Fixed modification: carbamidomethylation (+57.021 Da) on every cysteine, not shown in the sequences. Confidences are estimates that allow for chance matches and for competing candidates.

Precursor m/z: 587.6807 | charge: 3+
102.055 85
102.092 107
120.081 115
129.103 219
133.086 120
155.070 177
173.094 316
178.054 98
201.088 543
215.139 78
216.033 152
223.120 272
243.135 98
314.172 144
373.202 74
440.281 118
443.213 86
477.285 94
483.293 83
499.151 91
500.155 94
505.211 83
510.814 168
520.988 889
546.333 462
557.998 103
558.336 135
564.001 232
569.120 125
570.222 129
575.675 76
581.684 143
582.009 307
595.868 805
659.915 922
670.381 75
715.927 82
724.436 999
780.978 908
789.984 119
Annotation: 102.06 immonium E | 173.09 a2 | 201.09 b2 | 215.14 int(EL-CO) | 243.14 int(EL) | 314.17 b3 | 443.21 b4 | 483.29 y12+++ | 510.81 y8++ | 520.99 y13+++ | 546.33 y9++ | 564.00 y14+++ | 581.68 prec-H2O+++ | 582.01 prec-NH3+++ | 595.87 y10++ | 659.92 y11++ | 670.38 b6 | 715.93 y12-NH3++ | 724.44 y12++ | 780.98 y13++
Top candidate: AELEKVAHQLQALRR-(amid)
Conf.: fairly confident
Molecular formula: C76H133N27O21 | Error: +1.9 ppm | Explained intensity: 75% | Bonds covered: 7 of 14 | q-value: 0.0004 | Species: Homo sapiens | Neutral mass: 1760.020 Da | Order not shown by the fragments: H8-R15

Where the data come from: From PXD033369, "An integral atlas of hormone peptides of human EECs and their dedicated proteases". The sample material stems from Homo sapiens. Human ileum-derived organoids with doxycycline-inducible NEUROG3 were differentiated into enteroendocrine cells to study prohormone processing. CRISPR-Cas9 knockouts of hormone-processing proteases (PCSK1, PCSK2, PCSK1/PCSK2, CPE, CPB1 and others) were compared with parental and wild-type sibling clones by peptidomics of intracellular lysates and stimulated secretomes, in technical triplicates. The sample: genotype: wild type. A protease was not used on the sample before the peptides were measured. Data acquired on Orbitrap Exploris 480.